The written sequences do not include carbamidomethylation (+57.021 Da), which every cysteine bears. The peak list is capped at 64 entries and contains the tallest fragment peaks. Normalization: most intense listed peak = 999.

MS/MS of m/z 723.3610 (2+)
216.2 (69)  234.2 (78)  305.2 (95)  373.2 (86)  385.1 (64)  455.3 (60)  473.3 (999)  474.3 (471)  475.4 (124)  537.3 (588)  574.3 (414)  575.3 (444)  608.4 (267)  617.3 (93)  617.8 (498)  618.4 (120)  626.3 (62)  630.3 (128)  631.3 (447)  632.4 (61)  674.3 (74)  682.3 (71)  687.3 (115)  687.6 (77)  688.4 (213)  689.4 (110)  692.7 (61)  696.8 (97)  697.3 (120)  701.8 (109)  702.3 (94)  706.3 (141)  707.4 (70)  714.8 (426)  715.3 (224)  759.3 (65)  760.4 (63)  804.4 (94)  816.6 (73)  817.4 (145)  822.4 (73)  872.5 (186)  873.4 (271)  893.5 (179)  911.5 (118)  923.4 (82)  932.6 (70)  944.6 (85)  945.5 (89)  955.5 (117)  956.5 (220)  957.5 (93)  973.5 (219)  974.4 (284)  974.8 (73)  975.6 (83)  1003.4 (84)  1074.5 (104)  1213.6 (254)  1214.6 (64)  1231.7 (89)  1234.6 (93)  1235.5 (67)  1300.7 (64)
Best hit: VLCEQELTPAASK (prob. 90%)
PTMs: only the fixed ones; Molecular formula: C61H104N16O22S; Precursor mass error: -10.9 ppm; Matched intensity: 43%; Backbone bonds with an ion: 9 of 12; Precursor neutral mass: 1444.707 Da; Order taken from the database: V1-L2, P9-A10, S12-K13
Matched peaks:
216.2 (69)(y2-H2O)  234.2 (78)(y2)  305.2 (95)(y3)  373.2 (86)(b3)  385.1 (64)(unknown)  455.3 (60)(y5-H2O)  473.3 (999)(y5)  474.3 (471)(unknown)  475.4 (124)(unknown)  537.3 (588)(y10²⁺)  574.3 (414)(y6)  575.3 (444)(unknown)  608.4 (267)(y11-H2O²⁺)  617.3 (93)(y11²⁺)  617.8 (498)(unknown)  618.4 (120)(unknown)  626.3 (62)(unknown)  630.3 (128)(b5)  631.3 (447)(unknown)  632.4 (61)(unknown)  674.3 (74)(unknown)  682.3 (71)(unknown)  687.3 (115)(y7)  687.6 (77)(unknown)  688.4 (213)(unknown)  689.4 (110)(unknown)  692.7 (61)(unknown)  696.8 (97)(unknown)  697.3 (120)(unknown)  701.8 (109)(unknown)  702.3 (94)(unknown)  706.3 (141)(unknown)  707.4 (70)(unknown)  714.8 (426)(precursor-H2O²⁺)  715.3 (224)(unknown)  759.3 (65)(b6)  760.4 (63)(unknown)  804.4 (94)(unknown)  816.6 (73)(y8)  817.4 (145)(unknown)  822.4 (73)(unknown)  872.5 (186)(b7)  873.4 (271)(unknown)  893.5 (179)(unknown)  911.5 (118)(unknown)  923.4 (82)(unknown)  932.6 (70)(unknown)  944.6 (85)(y9)  945.5 (89)(a8)  955.5 (117)(b8-H2O)  956.5 (220)(b8-NH3)  957.5 (93)(b8-NH3+i)  973.5 (219)(b8)  974.4 (284)(unknown)  974.8 (73)(unknown)  975.6 (83)(unknown)  1003.4 (84)(unknown)  1074.5 (104)(unknown)  1213.6 (254)(unknown)  1214.6 (64)(unknown)  1231.7 (89)(unknown)  1234.6 (93)(unknown)  1235.5 (67)(unknown)  1300.7 (64)(unknown)

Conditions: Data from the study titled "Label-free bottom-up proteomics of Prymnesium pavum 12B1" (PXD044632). The sample comes from Prymnesium parvum. Recorded for this sample: strain: 12B1; material: lyophilized cell pellet; extract: tryptic peptides (urea/SDS lysate). Digestion of the proteins employed trypsin. How were the spectra acquired? On Orbitrap Fusion, using CID. Low-resolution MS/MS; allow 0.5 m/z on fragment masses.